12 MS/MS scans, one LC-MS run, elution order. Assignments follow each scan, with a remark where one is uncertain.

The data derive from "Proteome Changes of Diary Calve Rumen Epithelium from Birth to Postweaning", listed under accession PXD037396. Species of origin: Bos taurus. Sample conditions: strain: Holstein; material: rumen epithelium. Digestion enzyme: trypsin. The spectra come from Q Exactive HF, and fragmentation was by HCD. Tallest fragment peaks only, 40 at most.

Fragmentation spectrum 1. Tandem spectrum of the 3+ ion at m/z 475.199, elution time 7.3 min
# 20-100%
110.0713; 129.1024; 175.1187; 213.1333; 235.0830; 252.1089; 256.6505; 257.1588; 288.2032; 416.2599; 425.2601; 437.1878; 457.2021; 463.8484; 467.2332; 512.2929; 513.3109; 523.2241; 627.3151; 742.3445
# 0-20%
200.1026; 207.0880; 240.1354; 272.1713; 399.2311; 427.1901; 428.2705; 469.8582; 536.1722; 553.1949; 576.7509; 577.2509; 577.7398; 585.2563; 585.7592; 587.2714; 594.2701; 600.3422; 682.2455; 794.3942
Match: NHEGDEDDSHIR [99%]
Marked peaks:
  175.1187 y1
  288.2032 y2
  425.2601 y3
  213.1333 y3++
  512.2929 y4
  256.6505 y4++
  627.3151 y5
  742.3445 y6
  252.1089 b2
  553.1949 b5
  682.2455 b6
  427.1901 y7-H2O++
  577.7398 y10-H2O++
  235.0830 b2-NH3
  536.1722 b5-NH3
  110.0713 imm. H

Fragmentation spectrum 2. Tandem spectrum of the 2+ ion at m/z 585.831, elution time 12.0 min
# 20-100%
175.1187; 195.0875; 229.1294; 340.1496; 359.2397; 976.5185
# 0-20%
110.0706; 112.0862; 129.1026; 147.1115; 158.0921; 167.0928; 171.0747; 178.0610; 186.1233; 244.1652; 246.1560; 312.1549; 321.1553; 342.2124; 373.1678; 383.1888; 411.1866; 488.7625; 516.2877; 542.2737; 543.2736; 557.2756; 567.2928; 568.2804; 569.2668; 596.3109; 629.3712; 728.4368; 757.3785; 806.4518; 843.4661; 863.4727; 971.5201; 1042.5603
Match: KAQDVLAAQAR [99%]
Marked peaks:
  175.1187 y1
  246.1560 y2
  516.2877 y5
  629.3712 y6
  728.4368 y7
  843.4661 y8
  971.5201 y9
  1042.5603 y10
  158.0921 y1-NH3
  229.1294 y2-NH3
  112.0862 imm. R-NH3

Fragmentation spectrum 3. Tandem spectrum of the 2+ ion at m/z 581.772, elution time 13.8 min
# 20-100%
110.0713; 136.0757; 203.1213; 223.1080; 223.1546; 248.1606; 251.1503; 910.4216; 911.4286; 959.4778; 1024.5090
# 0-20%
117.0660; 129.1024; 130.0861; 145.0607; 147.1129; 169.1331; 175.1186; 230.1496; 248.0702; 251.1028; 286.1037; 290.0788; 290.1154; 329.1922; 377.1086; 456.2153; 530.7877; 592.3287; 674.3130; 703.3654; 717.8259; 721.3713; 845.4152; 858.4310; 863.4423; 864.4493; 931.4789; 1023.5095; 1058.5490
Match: STEFLEHGDK [90%]
Marked peaks:
  147.1129 y1
  456.2153 y4
  845.4152 y7
  129.1024 y1-H2O
  130.0861 y1-NH3
  110.0713 imm. H

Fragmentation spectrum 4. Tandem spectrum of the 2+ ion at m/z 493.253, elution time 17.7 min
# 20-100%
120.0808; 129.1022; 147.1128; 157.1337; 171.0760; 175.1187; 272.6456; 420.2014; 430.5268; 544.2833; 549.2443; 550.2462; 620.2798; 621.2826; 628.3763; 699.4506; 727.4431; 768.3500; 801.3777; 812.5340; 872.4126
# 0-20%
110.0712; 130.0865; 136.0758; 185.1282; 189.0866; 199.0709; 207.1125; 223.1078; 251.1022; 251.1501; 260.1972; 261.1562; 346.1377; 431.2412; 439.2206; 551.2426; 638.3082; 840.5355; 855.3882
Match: IAYAQYEK [99%]
Marked peaks:
  147.1128 y1
  439.2206 y3
  638.3082 y5
  801.3777 y6
  872.4126 y7
  185.1282 b2
  129.1022 y1-H2O
  130.0865 y1-NH3
  550.2462 y4-NH3
  621.2826 y5-NH3
  855.3882 y7-NH3
  157.1337 a2
  136.0758 imm. Y

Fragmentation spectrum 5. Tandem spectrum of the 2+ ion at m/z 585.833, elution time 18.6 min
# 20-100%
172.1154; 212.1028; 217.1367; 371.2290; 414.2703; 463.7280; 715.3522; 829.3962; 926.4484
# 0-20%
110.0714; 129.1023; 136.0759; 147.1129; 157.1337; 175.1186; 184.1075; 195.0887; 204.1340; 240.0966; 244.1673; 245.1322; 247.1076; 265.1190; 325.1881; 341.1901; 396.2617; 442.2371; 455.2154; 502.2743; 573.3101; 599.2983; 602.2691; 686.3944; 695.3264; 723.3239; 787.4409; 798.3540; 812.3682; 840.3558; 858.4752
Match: ALQATLAAQQR [90%]
Marked peaks:
  175.1186 y1
  502.2743 y4
  573.3101 y5
  686.3944 y6
  787.4409 y7
  858.4752 y8
  157.1337 a2

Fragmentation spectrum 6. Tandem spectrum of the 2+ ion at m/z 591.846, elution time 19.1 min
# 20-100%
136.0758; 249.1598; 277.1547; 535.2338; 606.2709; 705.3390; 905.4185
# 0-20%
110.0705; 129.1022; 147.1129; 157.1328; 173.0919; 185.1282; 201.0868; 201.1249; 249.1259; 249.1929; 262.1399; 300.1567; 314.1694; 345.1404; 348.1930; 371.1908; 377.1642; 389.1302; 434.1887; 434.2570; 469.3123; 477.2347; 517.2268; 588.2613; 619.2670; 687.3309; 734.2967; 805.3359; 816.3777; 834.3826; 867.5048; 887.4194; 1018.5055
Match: TTIHQLTLQK [60%]
Marked peaks:
  147.1129 y1
  867.5048 y7
  434.2570 y7++
  129.1022 y1-H2O
  110.0705 imm. H
Probably mixed in: YLAEVATGDDK (2+), giving y2 262.1399, b2 277.1547, b3 348.1930, y3 377.1642, y4 434.1887, b4 477.2347, y5 535.2338, y6 606.2709, y7 705.3390, y8 834.3826, y9 905.4185, y10 1018.5055

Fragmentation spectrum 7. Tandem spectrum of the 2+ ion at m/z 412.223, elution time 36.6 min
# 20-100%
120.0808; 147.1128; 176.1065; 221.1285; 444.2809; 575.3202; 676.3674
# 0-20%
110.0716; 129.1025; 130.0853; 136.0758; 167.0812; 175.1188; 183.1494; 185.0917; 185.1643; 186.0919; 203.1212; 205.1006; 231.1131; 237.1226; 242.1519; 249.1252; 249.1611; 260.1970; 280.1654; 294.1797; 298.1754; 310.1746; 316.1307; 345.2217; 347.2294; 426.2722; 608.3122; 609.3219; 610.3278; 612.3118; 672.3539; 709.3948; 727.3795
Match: FTMPSLK [99%]
Marked peaks:
  147.1128 y1
  260.1970 y2
  347.2294 y3
  444.2809 y4
  575.3202 y5
  676.3674 y6
  249.1252 b2
  129.1025 y1-H2O
  130.0853 y1-NH3
  426.2722 y4-H2O
  231.1131 b2-H2O
  221.1285 a2
  167.0812 internal-PS-H2O
  185.0917 internal-PS
  280.1654 internal-PSL-H2O
  298.1754 internal-PSL
  316.1307 internal-MPS
  120.0808 imm. F

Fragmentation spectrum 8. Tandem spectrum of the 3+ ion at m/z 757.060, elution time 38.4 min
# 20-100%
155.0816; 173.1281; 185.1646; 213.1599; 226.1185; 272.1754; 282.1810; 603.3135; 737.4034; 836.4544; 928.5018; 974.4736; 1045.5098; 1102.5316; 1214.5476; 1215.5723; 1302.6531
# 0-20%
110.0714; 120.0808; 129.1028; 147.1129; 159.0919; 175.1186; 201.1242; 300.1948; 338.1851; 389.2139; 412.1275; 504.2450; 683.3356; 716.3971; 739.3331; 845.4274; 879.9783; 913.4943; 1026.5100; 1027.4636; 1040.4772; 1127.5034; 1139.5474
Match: GMPGAPSPTPAAHALGEEGPALIK [90%]
Marked peaks:
  147.1129 y1
  913.4943 y9
  737.4034 y15++
  836.4544 y17++
  879.9783 y18++
  928.5018 y19++
  129.1028 y1-H2O
  110.0714 imm. H
Probably mixed in: LVSIGAEEIVDGNAK (2+), giving b2 213.1599, y4 389.2139, y6 603.3135, y7 716.3971, y9 974.4736, y10 1045.5098, y11 1102.5316, y13 1302.6531

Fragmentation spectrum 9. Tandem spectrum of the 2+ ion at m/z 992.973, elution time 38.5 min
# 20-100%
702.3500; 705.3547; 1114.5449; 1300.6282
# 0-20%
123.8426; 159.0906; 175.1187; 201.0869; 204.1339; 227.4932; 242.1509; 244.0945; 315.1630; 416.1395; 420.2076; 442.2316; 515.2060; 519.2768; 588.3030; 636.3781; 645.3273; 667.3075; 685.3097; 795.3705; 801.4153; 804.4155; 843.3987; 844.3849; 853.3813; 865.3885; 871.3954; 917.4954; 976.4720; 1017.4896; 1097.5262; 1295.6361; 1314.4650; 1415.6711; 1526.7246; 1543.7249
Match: LGVGDQDWPSEVGGPSQTR [99%]
Marked peaks:
  175.1187 y1
  588.3030 y5
  645.3273 y6
  702.3500 y7
  801.4153 y8
  1017.4896 y10
  1114.5449 y11
  1300.6282 y12
  1415.6711 y13
  1543.7249 y14
  442.2316 b5
  685.3097 b7
  871.3954 b8
  1097.5262 y11-NH3
  667.3075 b7-H2O
  853.3813 b8-H2O
  843.3987 a8
  416.1395 internal-GDQD
  159.0906 imm. W

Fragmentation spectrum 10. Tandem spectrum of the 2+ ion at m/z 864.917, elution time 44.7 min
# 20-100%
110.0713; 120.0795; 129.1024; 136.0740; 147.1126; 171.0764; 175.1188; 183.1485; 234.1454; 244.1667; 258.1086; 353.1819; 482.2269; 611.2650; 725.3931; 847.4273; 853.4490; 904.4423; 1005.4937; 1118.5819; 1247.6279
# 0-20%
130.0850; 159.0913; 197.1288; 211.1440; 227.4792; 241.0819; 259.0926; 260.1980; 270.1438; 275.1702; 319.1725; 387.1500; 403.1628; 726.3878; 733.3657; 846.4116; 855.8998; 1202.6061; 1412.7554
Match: (pyro)-QIQEEITGNTEALSGR [99%]
Marked peaks:
  175.1188 y1
  319.1725 y3
  847.4273 y8
  904.4423 y9
  1005.4937 y10
  1118.5819 y11
  1247.6279 y12
  353.1819 b3
  482.2269 b4
  611.2650 b5
  197.1288 a2
  387.1500 internal-QEE

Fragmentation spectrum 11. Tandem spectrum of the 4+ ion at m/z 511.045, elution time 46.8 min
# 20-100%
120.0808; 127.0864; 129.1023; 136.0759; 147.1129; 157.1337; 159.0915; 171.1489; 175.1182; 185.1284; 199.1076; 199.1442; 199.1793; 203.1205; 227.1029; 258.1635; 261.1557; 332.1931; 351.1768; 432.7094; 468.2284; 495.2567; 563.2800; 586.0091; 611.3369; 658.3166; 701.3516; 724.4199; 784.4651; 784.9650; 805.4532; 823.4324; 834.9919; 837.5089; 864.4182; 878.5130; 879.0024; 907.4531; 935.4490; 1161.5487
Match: VWSTFLRPELVRPALEK [90%]
Marked peaks:
  147.1129 y1
  784.4651 y13++
  834.9919 y14++
  878.5130 y15++
  586.0091 y15+++
  129.1023 y1-H2O
  258.1635 a2
  120.0808 imm. F
  159.0915 imm. W
  784.9650 y13++ M+1

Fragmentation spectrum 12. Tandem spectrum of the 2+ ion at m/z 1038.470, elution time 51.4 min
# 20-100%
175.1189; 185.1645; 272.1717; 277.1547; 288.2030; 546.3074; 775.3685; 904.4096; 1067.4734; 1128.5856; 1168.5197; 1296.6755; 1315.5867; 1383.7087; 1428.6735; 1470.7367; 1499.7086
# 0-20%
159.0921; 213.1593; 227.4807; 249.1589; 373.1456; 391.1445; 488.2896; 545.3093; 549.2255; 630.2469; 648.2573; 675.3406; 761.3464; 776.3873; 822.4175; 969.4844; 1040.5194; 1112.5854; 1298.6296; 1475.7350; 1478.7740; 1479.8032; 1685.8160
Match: SSTDWALFTYEGNSNDIR [99%]
Marked peaks:
  175.1189 y1
  288.2030 y2
  775.3685 y7
  904.4096 y8
  1067.4734 y9
  1168.5197 y10
  1315.5867 y11
  1428.6735 y12
  1499.7086 y13
  391.1445 b4
  648.2573 b6
  761.3464 b7
  630.2469 b6-H2O
  373.1456 internal-GNSN
  159.0921 imm. W
Probably mixed in: YLLSQSSPAPLTAAEEELR (2+), giving b2 277.1547, y10 1128.5856, y12 1296.6755, y13 1383.7087, y14 1470.7367